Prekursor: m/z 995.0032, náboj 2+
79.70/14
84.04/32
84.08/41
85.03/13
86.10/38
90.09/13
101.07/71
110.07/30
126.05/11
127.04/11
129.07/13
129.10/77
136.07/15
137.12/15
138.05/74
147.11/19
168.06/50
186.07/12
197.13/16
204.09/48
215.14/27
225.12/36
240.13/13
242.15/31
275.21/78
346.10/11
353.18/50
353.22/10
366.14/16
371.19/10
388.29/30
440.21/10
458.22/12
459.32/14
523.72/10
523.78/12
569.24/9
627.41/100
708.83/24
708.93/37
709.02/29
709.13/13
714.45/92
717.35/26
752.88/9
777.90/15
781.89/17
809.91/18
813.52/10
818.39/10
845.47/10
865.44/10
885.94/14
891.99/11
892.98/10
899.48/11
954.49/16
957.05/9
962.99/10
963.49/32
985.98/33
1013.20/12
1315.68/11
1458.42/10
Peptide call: ELQSM(+15.99)ADQEQVSPAAIKK (very high, 99%)
Modified residues: oxidation on M5 | Chemical formula: C83H141N23O31S | Calculated monoisotopic mass: 1987.9885 Da | Precursor mass error: +1.7 ppm | Bond coverage: 9 of 17 | From protein: Pyrroline-5-carboxylate reductase 1, mitochondrial (PYCR1, P32322) | Position in protein: 267-284 | Organism: Homo sapiens | Stretches of unproven order: E1-Q3, M5-Q10, P13-A14
Interpreted peaks: 84.04 immonium E-H2O, 84.08 immonium K-NH3, 86.10 immonium L/I, 101.07 immonium Q, 129.10 y1-H2O, 147.11 y1, 215.14 a2, 225.12 b2-H2O, 240.13 int PAA, 275.21 y2, 353.18 b3-H2O, 353.22 int PAAI, 371.19 b3, 388.29 y3, 440.21 b4-H2O, 458.22 b4, 459.32 y4, 627.41 y6, 714.45 y7, 777.90 y15-CH4SO 2+, 809.91 y15 2+, 813.52 y8, 962.99 precursor-CH4SO 2+, 985.98 precursor-H2O 2+

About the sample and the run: Sample organism: Homo sapiens. Recorded for this sample: strain: U2OS; material: cells; method: SILAC labelling, Q Exactive. Proteolytic enzyme: trypsin. The method of fragmentation was HCD.